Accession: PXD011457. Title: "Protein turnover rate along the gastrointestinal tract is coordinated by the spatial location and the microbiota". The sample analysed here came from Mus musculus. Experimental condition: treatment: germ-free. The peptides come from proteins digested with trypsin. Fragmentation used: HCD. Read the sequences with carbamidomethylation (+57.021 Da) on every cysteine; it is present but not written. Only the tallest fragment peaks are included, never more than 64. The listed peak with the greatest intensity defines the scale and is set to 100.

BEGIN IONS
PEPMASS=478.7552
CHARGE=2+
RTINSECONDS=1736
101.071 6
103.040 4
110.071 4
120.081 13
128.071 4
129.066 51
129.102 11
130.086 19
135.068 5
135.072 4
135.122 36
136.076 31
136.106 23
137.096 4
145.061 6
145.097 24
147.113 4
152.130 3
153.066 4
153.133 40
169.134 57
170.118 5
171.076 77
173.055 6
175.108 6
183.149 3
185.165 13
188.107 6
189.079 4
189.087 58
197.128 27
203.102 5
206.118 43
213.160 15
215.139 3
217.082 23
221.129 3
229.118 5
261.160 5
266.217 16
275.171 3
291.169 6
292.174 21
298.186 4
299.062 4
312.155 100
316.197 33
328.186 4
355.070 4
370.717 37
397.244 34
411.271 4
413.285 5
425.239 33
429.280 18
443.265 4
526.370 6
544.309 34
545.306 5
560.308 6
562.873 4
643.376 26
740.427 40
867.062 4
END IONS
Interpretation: TDPVDIYK[Label:13C(6)]
Reliability: 0.99
Mods: a heavy SILAC label on K8 | Chemical formula: C37[13C]6H67N9O15 | Theoretical neutral mass: 955.4958 Da | Precursor mass error: +0.1 ppm | Backbone bonds with an ion: 6 of 7 | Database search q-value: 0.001 | Neutral mass: 955.496 Da | Residues whose order the peaks leave open: T1-D2
Annotation:
m/z 312.155: int DPV
m/z 189.087: a2
m/z 153.133: y1
m/z 740.427: y6
m/z 370.717: y6^2
m/z 135.122: y1-18
m/z 544.309: y4
m/z 425.239: int PVDI
m/z 316.197: y2
m/z 136.076: immonium Y
m/z 643.376: y5
m/z 136.106: y1-17
m/z 217.082: b2
m/z 429.280: y3
m/z 328.186: int VDI
m/z 298.186: y2-18
m/z 411.271: y3-18